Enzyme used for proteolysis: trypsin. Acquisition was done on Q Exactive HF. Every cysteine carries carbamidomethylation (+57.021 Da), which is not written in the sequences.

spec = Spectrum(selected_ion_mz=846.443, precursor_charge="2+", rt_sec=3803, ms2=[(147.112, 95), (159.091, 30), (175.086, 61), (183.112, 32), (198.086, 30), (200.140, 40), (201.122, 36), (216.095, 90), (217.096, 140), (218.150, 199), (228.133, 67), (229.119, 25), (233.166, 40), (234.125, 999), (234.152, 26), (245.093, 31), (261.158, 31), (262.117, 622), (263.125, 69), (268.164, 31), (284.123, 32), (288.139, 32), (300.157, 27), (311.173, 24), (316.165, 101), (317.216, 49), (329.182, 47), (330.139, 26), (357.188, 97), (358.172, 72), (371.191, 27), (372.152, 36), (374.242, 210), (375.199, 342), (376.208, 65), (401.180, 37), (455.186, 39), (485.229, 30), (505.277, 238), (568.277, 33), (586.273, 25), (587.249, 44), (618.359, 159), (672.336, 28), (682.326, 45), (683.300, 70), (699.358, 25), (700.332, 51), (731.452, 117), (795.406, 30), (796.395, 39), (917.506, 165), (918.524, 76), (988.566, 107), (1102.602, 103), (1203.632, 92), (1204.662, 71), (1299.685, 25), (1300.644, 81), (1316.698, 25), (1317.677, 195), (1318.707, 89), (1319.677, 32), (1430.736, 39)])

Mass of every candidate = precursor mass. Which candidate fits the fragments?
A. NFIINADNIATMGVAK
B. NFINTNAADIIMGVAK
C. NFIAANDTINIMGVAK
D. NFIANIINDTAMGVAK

(B)
Matched b and y fragment ions: 8 for A, 13 for B, 9 for C and 8 for D.

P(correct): 99%
Annotation: [(234.13, "a2"), (262.12, "b2"), (375.20, "b3"), (505.28, "y5"), (374.24, "y4"), (218.15, "y2"), (1317.68, "y13"), (917.51, "y9"), (618.36, "y6"), (731.45, "y7"), (1102.60, "y11"), (357.19, "b3-H2O"), (147.11, "y1"), (1203.63, "y12"), (216.10, "internal-NT"), (1300.64, "b12-H2O"), (358.17, "b3-NH3"), (228.13, "internal-IN"), (317.22, "y3"), (329.18, "internal-INT"), (200.14, "y2-H2O"), (1430.74, "y14"), (201.12, "y2-NH3"), (372.15, "internal-NAAD"), (245.09, "b2-NH3"), (261.16, "internal-FI"), (198.09, "internal-NT-H2O"), (371.19, "internal-AADI"), (330.14, "internal-NTN"), (1299.69, "y13-H2O"), (229.12, "internal-DI")]